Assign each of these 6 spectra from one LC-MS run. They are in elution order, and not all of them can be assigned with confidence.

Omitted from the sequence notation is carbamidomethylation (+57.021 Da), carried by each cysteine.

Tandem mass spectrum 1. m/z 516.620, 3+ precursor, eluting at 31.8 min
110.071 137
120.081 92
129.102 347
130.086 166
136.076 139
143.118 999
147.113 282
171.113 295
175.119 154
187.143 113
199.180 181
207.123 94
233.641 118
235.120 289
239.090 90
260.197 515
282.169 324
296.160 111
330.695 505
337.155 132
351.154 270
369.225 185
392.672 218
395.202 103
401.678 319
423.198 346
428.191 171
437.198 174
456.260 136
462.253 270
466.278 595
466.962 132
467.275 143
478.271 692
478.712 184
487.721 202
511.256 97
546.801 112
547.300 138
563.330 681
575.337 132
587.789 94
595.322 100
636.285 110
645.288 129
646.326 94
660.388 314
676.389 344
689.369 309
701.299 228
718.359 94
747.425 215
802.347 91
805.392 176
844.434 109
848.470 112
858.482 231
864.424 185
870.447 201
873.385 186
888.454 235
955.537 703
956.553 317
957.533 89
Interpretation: GLTSPHPPTPPPPPR [0.90]
Interpreted peaks: 143.118 -> a2, 955.537 -> y9, 478.271 -> y9^2, 563.330 -> y5, 466.278 -> y4, 330.695 -> y6^2, 423.198 -> int. TSPH, 282.169 -> y5^2, 660.388 -> y6, 689.369 -> y13^2, 171.113 -> b2, 235.120 -> int. PH, 888.454 -> b9, 858.482 -> y8, 870.447 -> b9-H2O, 369.225 -> y3, 175.119 -> y1, 547.300 -> y10^2 M+1, 110.071 -> immonium H, 233.641 -> y4^2, 546.801 -> y10^2, 296.160 -> int. PPT, 595.322 -> y11^2, 207.123 -> int. PH-CO

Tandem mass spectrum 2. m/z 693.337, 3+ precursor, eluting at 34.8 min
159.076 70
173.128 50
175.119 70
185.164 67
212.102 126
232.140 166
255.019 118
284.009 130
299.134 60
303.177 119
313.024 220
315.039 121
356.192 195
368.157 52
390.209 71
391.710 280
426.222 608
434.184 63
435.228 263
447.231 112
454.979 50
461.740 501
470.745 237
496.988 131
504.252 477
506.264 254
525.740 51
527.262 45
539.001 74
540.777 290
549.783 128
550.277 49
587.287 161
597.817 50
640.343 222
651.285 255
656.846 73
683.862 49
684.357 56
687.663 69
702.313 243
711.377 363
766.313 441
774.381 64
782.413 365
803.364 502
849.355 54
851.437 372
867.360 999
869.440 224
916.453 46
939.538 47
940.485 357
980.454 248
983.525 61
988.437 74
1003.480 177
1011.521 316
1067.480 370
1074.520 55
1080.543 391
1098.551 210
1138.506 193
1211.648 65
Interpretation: RPSGELAASAASLTDM[Oxidation]GGSAGR [0.99]
Interpreted peaks: 867.360 -> y9, 426.222 -> b9-H2O^2, 803.364 -> y9-CH4SO, 461.740 -> b10-H2O^2, 504.252 -> y6, 766.313 -> y8, 1080.543 -> b12-H2O, 851.437 -> b9-H2O, 1067.480 -> y11, 782.413 -> b8, 711.377 -> b7, 940.485 -> b10, 1011.521 -> b11, 540.777 -> b12-H2O^2, 391.710 -> b8^2, 435.228 -> b9^2, 651.285 -> y7, 506.264 -> b11^2, 980.454 -> y10, 702.313 -> y8-CH4SO, 470.745 -> b10^2, 869.440 -> b9, 640.343 -> b6, 1098.551 -> b12, 356.192 -> b7^2, 1138.506 -> y12, 1003.480 -> y11-CH4SO, 232.140 -> y2, 587.287 -> y7-CH4SO, 549.783 -> b12^2, 303.177 -> y3, 447.231 -> y5, 656.846 -> b14^2, 390.209 -> y4, 159.076 -> int. AS, 175.119 -> y1, 687.663 -> p-NH3^3, 434.184 -> y9^2, 983.525 -> a11, 1074.520 -> y12-CH4SO, 849.355 -> y9-H2O, 916.453 -> y10-CH4SO, 527.262 -> b5

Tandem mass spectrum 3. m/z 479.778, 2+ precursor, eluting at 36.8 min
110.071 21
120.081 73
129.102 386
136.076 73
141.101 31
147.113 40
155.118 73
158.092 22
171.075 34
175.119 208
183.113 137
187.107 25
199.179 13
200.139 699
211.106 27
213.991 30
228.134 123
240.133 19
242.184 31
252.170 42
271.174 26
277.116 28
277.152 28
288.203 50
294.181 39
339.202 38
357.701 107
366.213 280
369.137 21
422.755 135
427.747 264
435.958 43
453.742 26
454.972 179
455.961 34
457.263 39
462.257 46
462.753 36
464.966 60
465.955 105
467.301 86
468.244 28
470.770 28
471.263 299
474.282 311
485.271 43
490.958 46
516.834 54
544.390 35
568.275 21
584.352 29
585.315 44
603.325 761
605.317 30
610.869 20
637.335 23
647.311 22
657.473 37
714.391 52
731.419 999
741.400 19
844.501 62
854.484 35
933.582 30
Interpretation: NLKEWLR [0.99]
Interpreted peaks: 731.419 -> y5, 603.325 -> y4, 200.139 -> a2, 474.282 -> y3, 471.263 -> p-NH3^2, 366.213 -> y5^2, 175.119 -> y1, 422.755 -> y6^2, 228.134 -> b2, 357.701 -> y5-NH3^2, 844.501 -> y6, 714.391 -> y5-NH3, 288.203 -> y2, 585.315 -> y4-H2O, 485.271 -> b4, 339.202 -> b3-NH3, 242.184 -> int. LK, 468.244 -> b4-NH3, 470.770 -> p-H2O^2, 211.106 -> b2-NH3, 271.174 -> y2-NH3, 158.092 -> y1-NH3

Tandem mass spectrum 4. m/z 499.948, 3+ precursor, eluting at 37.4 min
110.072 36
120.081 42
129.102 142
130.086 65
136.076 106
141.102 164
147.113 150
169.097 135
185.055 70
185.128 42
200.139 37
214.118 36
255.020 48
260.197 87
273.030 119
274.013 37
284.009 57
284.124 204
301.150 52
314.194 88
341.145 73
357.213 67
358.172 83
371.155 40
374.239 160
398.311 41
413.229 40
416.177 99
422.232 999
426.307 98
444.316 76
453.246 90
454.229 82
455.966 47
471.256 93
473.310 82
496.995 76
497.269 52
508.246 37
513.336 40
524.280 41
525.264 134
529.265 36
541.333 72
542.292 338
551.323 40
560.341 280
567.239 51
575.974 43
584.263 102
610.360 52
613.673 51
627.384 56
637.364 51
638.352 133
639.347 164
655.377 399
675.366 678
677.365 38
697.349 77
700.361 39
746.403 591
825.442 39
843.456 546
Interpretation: NN[Deamidated]KLALPADSVNIK [0.90]; or N[Deamidated]NKLALPADSVNIK [0.10]
The doubt is over which residue is modified.
Interpreted peaks, assuming the first: 422.232 -> y8^2, 675.366 -> y6, 746.403 -> y7, 843.456 -> y8, 655.377 -> b6, 542.292 -> b5, 560.341 -> y5, 284.124 -> int. PAD, 141.102 -> int. PA-CO, 374.239 -> y3, 147.113 -> y1, 129.102 -> y1-H2O, 169.097 -> int. PA, 525.264 -> b5-NH3, 638.352 -> b6-NH3, 584.263 -> int. PADSVN, 416.177 -> int. DSVN, 426.307 -> int. KLAL, 471.256 -> b4, 453.246 -> b4-H2O, 260.197 -> y2, 358.172 -> b3, 473.310 -> y4, 454.229 -> b4-NH3, 341.145 -> b3-NH3, 357.213 -> y3-NH3, 130.086 -> y1-NH3, 627.384 -> a6, 301.150 -> int. SVN, 637.364 -> b6-H2O, 185.128 -> int. LA, 524.280 -> b5-H2O, 413.229 -> y8-H2O^2, 371.155 -> int. PADS, 825.442 -> y8-H2O, 214.118 -> int. VN

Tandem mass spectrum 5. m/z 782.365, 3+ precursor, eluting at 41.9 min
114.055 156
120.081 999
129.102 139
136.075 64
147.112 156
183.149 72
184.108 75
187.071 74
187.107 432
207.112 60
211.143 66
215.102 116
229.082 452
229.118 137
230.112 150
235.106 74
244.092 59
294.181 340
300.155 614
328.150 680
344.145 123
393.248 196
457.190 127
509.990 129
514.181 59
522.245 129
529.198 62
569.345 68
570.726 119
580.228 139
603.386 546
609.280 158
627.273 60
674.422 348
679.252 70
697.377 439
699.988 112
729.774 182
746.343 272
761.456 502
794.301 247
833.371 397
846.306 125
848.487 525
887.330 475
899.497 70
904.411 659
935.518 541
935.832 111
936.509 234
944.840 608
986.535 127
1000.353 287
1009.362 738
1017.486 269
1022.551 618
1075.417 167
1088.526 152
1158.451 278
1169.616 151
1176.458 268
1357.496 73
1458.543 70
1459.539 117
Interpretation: AGTPSGSSADEDTFSSSSAPIVFK [0.99]
Interpreted peaks: 120.081 -> immonium F, 1022.551 -> y10, 603.386 -> y5, 935.518 -> y9, 848.487 -> y8, 761.456 -> y7, 674.422 -> y6, 294.181 -> y2, 1158.451 -> b13-H2O, 1176.458 -> b13, 393.248 -> y3, 1075.417 -> b12, 147.112 -> y1, 1169.616 -> y11, 230.112 -> b3, 129.102 -> y1-H2O, 627.273 -> b8-H2O

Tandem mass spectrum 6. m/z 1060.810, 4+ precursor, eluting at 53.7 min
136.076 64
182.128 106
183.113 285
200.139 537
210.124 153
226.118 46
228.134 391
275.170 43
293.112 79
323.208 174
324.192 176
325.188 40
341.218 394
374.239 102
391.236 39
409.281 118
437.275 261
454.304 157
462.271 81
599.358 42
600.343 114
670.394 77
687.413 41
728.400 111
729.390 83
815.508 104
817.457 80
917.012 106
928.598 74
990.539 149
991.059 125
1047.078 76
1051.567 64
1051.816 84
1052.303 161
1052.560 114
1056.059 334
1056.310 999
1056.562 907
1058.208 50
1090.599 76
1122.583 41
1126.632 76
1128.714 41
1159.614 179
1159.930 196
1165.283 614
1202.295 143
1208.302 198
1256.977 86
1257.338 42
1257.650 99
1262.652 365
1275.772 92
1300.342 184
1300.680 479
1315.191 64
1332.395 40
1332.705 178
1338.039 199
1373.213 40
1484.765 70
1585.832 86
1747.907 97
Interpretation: QVLLYEPQVN[Deamidated]SPKDFTEGTLFSVNQEFSLIKNAKVQK [0.65]; or QVLLYEPQ[Deamidated]VNSPKDFTEGTLFSVNQEFSLIKNAKVQK [0.10]; or QVLLYEPQVNSPKDFTEGTLFSVN[Deamidated]QEFSLIKNAKVQK [0.05]
The doubt is over which residue is modified.
Interpreted peaks, assuming the first: 1056.310 -> p-H2O^4, 1056.562 -> p-NH3^4, 200.139 -> a2, 1300.680 -> y34^3, 341.218 -> b3, 228.134 -> b2, 437.275 -> b4-NH3, 324.192 -> b3-NH3, 323.208 -> b3-H2O, 454.304 -> b4, 210.124 -> b2-H2O, 990.539 -> y17^2, 1052.560 -> b9-H2O, 600.343 -> b5-NH3, 728.400 -> b6-H2O, 917.012 -> y16^2, 815.508 -> y7, 374.239 -> y3, 1747.907 -> y31^2, 1275.772 -> y11, 1585.832 -> y28^2, 729.390 -> b6-NH3, 293.112 -> int. YE, 670.394 -> y6-NH3, 1047.078 -> y18^2, 928.598 -> y8, 1484.765 -> y26^2, 136.076 -> immonium Y, 226.118 -> int. PQ, 275.170 -> y2, 599.358 -> b5-H2O, 687.413 -> y6, 1128.714 -> y10, 325.188 -> int. PQV

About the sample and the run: Organism: Homo sapiens. The enzyme used for digestion was trypsin. Fragmentation | HCD.